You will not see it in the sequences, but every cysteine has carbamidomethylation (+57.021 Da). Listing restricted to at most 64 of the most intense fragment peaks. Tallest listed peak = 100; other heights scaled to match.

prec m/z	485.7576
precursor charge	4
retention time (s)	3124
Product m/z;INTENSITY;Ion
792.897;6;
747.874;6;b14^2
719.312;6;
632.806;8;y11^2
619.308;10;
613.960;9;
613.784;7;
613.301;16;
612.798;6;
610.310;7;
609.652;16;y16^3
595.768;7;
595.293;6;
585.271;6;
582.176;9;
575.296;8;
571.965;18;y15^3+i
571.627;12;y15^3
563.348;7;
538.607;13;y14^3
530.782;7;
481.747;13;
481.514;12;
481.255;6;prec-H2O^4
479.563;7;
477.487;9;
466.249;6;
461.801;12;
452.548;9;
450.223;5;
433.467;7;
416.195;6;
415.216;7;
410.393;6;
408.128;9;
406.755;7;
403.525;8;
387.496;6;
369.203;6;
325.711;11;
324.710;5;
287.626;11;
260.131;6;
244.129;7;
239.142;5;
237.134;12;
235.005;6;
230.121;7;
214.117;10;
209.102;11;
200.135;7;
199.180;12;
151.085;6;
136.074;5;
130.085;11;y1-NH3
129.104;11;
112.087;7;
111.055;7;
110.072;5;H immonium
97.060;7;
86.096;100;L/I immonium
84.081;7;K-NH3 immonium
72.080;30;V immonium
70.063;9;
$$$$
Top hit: LNVHLVAHSHDDVGWLK
Certainty: 90%
Alternative assignments: -
PTMs: none; Formula: C88H134N26O24; Calculated monoisotopic mass: 1939.0064 Da; Precursor mass error: -2.6 ppm; Explained intensity: 36%; Bond coverage: 5 of 16; Protein: Lysosomal alpha-mannosidase (L484_008685, W9RB72); Position in protein: 41-57; Observed mass: 1939.001 Da; Residues the ladder does not order: H4-V6, A7-G14, W15-K17

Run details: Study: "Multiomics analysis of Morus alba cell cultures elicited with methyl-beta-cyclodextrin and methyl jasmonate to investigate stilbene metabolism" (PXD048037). Biological source: Morus alba. Sample conditions: material: suspension culture cells; extract: total protein, phenol extraction, tryptic digest; time: 72 h. Protein digestion was performed with trypsin. The peptide ions were fragmented by CID; the mass spectrometer was 6550 iFunnel Q-TOF LC/MS.